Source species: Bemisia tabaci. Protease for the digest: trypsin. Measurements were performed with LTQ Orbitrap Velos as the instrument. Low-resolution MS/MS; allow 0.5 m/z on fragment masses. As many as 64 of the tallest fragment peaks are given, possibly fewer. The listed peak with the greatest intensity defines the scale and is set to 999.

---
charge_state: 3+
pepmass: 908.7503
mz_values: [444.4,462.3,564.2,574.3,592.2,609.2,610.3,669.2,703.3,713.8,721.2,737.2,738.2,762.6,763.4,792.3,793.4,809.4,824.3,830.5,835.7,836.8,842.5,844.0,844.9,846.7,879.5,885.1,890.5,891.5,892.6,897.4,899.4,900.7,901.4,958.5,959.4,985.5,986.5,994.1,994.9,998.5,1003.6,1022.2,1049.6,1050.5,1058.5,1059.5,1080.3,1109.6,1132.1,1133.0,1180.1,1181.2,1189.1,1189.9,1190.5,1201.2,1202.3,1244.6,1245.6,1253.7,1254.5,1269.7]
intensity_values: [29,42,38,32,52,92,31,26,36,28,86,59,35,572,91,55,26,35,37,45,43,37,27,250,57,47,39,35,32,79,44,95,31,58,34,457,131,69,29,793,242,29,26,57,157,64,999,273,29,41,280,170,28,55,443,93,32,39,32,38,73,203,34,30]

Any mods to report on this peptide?
No, none to report.

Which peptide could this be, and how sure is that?
AFENFEADNYPSGYTSTTERPTVK
Posterior probability: 99%

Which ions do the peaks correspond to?
y19^2 = 1058.5, y18^2 = 994.1, y14^2 = 762.6, y17^2 = 958.5, y21^2 = 1189.1, y20^2 or b20-18^2 = 1132.1, y15^2 = 844.0, y22^2 = 1253.7, y19-18^2 = 1049.6, b16^2 = 897.4, b5 = 609.2, b6-17 = 721.2, b7-17 = 792.3, y7 = 830.5, b4 = 462.3, b7 = 809.4, b5+i = 610.3, y4 = 444.4, b7-17+i = 793.4

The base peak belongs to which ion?
Peak at m/z 1058.5, assigned y19^2: the last 19 residues (EADNYPSGYTSTTERPTVK), charge 2+.

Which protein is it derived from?
Chitinase-like protein (A0A8K1P6M2), residues 2138 to 2161.

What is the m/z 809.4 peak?
At m/z 809.4: b7, corresponding to the first 7 residues (AFENFEA), charge 1+.

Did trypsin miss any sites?
Missed sites: 0.